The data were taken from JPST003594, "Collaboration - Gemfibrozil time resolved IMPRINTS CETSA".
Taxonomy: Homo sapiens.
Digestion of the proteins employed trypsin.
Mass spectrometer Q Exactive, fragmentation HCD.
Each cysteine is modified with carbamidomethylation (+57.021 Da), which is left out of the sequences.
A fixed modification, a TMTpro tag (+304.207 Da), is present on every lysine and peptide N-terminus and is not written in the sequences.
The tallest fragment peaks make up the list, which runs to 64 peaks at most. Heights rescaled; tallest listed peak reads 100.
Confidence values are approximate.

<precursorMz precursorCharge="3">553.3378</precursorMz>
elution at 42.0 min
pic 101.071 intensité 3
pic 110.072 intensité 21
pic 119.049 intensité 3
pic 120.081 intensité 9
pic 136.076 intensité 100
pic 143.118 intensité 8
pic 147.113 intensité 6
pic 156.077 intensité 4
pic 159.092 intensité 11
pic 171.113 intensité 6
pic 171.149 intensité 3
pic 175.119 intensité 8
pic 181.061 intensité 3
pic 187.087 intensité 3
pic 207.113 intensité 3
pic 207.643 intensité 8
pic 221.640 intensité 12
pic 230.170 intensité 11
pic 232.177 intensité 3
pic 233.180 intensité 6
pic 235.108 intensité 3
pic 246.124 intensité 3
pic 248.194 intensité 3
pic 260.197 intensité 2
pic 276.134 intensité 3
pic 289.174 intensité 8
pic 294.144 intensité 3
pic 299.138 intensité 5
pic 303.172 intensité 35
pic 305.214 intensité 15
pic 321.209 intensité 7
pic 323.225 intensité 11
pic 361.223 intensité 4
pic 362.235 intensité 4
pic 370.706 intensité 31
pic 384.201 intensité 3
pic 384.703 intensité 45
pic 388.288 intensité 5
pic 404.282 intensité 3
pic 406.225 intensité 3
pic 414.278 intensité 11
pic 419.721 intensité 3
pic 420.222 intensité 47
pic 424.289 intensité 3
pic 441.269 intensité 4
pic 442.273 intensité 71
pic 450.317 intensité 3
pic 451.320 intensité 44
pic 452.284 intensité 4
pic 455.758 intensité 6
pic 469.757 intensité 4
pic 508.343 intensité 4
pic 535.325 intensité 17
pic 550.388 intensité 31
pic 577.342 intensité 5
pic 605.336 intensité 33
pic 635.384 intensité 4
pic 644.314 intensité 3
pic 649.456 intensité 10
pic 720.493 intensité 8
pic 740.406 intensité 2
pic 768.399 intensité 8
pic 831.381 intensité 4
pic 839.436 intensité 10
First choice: HYYAVAVVK
Confidence: 0.99
Modified residues: only the fixed ones; Formula: C67[13C]14H126N14[15N]4O18; Calculated mass: 1656.9849 Da; Mass error: +4.0 ppm; Explained intensity: 70%; Bond coverage: 8 of 8; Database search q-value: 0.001; Measured neutral mass: 1656.992 Da; Cleavage: one end was not made by the enzyme
Peak labels: 451.320 y1; 550.388 y2; 649.456 y3; 720.493 y4; 442.273 b1; 221.640 b1++; 605.336 b2; 303.172 b2++; 768.399 b3; 384.703 b3++; 839.436 b4; 420.222 b4++; 469.757 b5++; 414.278 a1; 577.342 a2; 740.406 a3; 143.118 int(AV-CO); 171.113 int(AV); 207.113 int(YA-CO); 235.108 int(YA); 110.072 imm(H); 136.076 imm(Y); 305.214 intact tag